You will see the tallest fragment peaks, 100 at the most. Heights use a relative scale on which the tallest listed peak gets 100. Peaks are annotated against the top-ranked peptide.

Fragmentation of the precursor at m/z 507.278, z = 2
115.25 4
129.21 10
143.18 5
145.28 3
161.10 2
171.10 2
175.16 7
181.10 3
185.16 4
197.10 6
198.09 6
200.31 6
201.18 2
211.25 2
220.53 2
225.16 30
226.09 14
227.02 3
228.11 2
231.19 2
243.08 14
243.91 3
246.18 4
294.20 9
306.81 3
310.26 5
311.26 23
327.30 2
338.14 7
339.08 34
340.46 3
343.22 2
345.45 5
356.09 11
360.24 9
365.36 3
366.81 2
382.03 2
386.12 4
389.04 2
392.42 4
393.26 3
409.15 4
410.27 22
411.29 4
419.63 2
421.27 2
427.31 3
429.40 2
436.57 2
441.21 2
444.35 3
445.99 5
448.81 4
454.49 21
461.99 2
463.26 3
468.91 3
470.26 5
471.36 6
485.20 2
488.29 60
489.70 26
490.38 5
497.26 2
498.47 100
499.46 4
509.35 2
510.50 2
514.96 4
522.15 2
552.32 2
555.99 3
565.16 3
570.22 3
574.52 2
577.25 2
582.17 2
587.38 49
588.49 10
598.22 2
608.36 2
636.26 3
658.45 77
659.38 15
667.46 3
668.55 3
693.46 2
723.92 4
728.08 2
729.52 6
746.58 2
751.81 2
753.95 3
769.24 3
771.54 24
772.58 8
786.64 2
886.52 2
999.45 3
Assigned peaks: y1+ +R 175.16 | y2+ +A 246.18 | y3+ +N 360.24 | y4+ +Q 488.29 | y5+ +V 587.38 | y5++ 294.20 | y6+ +A 658.45 | y7+ +I 771.54 | b2+ +QN 243.08 | b3+ +I 356.09 | b4+ +A 427.31 | y3-NH3+ 343.22 | b2-H2O+ 225.16 | b3-H2O+ 338.14 | b3-NH3+ 339.08 | b4-NH3+ 410.27 | b5-NH3+ 509.35 | precursor-H2O++ 498.47 | b4-NH3+ iso1 411.29 | y5+ iso1 588.49 | y6+ iso1 659.38 | y7+ iso1 772.58
Putative IDs:
1) QNIAVQNAR: 0.99
Modified residues: none
Elemental formula: C41H72N16O14
Explained intensity: 61%
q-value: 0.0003
Observed mass: 1012.541 Da
Order not shown by the fragments: Q1-N2

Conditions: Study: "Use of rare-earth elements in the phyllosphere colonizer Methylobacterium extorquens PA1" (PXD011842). Taxon: Methylorubrum extorquens PA1. The protease here was trypsin. Fragment spectra were generated by HCD and measured on Orbitrap Fusion. The fragment scans are low resolution (about ±0.5 m/z).